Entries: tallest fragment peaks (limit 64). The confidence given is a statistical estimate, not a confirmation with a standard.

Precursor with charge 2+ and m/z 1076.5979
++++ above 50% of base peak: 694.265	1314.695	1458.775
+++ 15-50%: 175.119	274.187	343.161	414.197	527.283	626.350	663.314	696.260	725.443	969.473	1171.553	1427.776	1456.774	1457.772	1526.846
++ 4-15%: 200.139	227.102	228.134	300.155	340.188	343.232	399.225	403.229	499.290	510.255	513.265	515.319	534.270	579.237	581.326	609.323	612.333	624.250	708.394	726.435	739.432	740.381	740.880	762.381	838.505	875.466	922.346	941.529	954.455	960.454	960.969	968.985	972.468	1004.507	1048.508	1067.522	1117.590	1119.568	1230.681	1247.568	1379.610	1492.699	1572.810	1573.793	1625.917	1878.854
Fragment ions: 200.139 -> a_2, 227.102 -> internal EP, 228.134 -> b_2, 300.155 -> internal IDA, 340.188 -> internal EPL, 343.161 -> b_3, 343.232 -> y_3, 399.225 -> internal DALV, 414.197 -> b_4, 499.290 -> a_5, 510.255 -> b_5-NH3, 515.319 -> y_5, 527.283 -> b_5, 609.323 -> y_11++, 626.350 -> b_6, 708.394 -> b_7-NH3, 838.505 -> b_8, 941.529 -> y_9, 1314.695 -> y_12, 1427.776 -> y_13, 1526.846 -> y_14, 1625.917 -> y_15
Sequences that fit: {"NIDALVVLPFESEPLTAPVK": "99%"}
Molecular formula: C100H162N22O30 | Theoretical neutral mass: 2151.1827 Da | Error: -0.7 ppm | Matched intensity: 43% | Backbone bonds with an ion: 11 of 19 | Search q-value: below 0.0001 | Protein: Monosaccharide ABC transporter substrate-binding protein, CUT2 family (Pden_4771, A1BBD8) | Taxon: Paracoccus denitrificans | Precursor neutral mass: 2151.181 Da

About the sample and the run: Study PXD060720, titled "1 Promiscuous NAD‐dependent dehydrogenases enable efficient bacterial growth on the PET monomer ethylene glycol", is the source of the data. The sample was taken from Paracoccus denitrificans SD1. enzyme=trypsin. Mass spectrometer Orbitrap Exploris 480, fragmentation HCD.